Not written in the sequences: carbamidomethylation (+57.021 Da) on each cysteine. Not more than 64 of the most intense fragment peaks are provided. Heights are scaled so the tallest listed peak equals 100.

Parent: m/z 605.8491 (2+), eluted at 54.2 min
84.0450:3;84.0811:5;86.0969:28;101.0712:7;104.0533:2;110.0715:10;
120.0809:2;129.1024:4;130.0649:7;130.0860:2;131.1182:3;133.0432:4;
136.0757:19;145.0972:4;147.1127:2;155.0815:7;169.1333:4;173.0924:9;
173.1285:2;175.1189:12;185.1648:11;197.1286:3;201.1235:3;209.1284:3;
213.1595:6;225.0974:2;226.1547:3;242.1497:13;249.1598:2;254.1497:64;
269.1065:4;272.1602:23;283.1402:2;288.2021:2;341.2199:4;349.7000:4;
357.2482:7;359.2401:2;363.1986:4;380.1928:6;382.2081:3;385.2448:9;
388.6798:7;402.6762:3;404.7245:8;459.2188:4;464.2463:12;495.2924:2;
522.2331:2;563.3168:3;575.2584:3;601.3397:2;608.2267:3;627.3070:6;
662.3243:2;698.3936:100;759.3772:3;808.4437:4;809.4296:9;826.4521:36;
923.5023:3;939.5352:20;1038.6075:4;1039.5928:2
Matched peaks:
y1	175.12
y2	288.20
y3	359.24
y5	601.34
y6	698.39
y6 2+	349.70
y7	826.45
y8	939.54
y9	1038.61
b2	173.09
b3	272.16
b4	385.24
b9	923.50
y7-NH3	809.43
b2-H2O	155.08
b3-H2O	254.15
b5-H2O	495.29
a2	145.10
a4	357.25
internal TV-CO	173.13
internal VI-CO	185.16
internal TV	201.12
internal VI	213.16
internal IQ	242.15
internal VIQ	341.22
Q-NH3 immonium	84.05
L/I immonium	86.10
Q immonium	101.07
Rank 1: ATVIQPNQAIR
Posterior probability: 99%
Elemental formula: C52H91N17O16; Monoisotopic mass: 1209.6830 Da; Error: +0.6 ppm; Explained intensity: 71%; Bond coverage: 8 of 10; From protein: Major vault protein (NEMVEDRAFT_v1g190506, A7SJL4); Neutral mass: 1209.684 Da; Residues the ladder does not order: A1-T2, N7-Q8

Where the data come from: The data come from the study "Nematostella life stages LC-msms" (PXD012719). Taxon: Nematostella vectensis. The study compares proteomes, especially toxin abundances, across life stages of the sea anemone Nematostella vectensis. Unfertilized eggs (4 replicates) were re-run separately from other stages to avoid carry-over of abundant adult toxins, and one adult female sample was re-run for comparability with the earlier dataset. Cleaved with trypsin. MS instrument: Q Exactive | fragmentation: HCD.